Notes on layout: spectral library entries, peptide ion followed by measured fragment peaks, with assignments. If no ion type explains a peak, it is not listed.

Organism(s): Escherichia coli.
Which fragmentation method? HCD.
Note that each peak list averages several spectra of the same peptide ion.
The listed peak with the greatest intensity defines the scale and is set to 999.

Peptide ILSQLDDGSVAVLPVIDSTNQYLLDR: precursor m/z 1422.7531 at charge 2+
227.175|48 b2,
244.130|30 int. GSV,
290.146|37 y2,
403.231|45 y3,
442.266|67 b4,
444.210|35 int. SQLD,
516.315|45 y4,
555.350|33 b5,
670.378|29 b6,
679.380|37 y5,
785.399|39 b7,
790.413|104 y6-NH3,
911.446|57 b9-H2O,
929.460|35 b9,
1010.519|65 b10-H2O,
1081.556|54 b11-H2O,
1099.564|53 b11,
1109.560|192 y9,
1180.620|43 b12-H2O,
1198.632|48 b12,
1224.585|132 y10,
1337.674|109 y11,
1516.768|46 y13-NH3,
1533.795|999 y13,
1646.874|504 y14,
1745.948|161 y15,
1816.997|269 y16,
1817.978|296 y16 isotope,
1916.056|71 y17,
2003.078|33 y18,
2060.101|47 y19,
2175.128|31 y20
Match probability: 99%